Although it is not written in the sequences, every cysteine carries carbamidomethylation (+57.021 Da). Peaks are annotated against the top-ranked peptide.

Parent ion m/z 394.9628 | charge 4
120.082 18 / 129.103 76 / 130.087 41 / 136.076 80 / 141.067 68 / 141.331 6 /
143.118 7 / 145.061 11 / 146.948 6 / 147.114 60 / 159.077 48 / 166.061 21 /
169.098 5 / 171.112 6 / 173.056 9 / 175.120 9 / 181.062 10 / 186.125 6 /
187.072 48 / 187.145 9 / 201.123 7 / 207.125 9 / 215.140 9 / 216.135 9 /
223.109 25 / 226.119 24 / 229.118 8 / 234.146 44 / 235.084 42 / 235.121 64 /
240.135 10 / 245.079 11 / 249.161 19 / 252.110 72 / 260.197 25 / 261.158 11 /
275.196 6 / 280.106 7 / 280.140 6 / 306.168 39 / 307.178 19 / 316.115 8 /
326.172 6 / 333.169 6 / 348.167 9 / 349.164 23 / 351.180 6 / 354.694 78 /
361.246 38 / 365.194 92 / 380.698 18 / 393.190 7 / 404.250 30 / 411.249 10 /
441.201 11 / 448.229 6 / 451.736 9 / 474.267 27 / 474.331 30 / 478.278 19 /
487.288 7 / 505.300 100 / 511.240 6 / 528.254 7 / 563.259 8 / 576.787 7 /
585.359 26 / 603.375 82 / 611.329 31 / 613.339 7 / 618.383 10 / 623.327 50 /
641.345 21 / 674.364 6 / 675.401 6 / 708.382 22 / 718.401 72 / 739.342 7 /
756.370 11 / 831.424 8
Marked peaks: 147.11 y1 | 261.16 y2 | 474.27 y4 | 611.33 y5 | 306.17 y5++ | 708.38 y6 | 354.69 y6++ | 365.19 b3 | 478.28 b4 | 641.35 b5 | 129.10 y1-H2O | 130.09 y1-NH3 | 348.17 b3-NH3 | 623.33 b5-H2O | 326.17 int(IDP) | 349.16 int(PHN) | 351.18 int(HNV) | 448.23 int(PHNV) | 136.08 Imm-Y
Assignment: INHIYIDPHNVNK
Certainty: very high
Modified residues: none
Chemical formula: C71H109N21O20
Monoisotopic mass: 1575.8158 Da
Error: +4.0 ppm
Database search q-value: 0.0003
Organism: Arabidopsis thaliana
Neutral mass: 1575.822 Da
Residues whose order the peaks leave open: I1-H3, I6-D7, N10-V11

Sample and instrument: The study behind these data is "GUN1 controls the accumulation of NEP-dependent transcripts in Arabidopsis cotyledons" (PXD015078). Sample source (organism): Arabidopsis thaliana. Sample conditions: strain: Col-0; genotype: wild type; material: seedlings (cotyledons); treatment: none (no lincomycin); time: 6 days after sowing; extract: soluble protein fraction. Proteolysis: trypsin. Spectrometer: Q Exactive.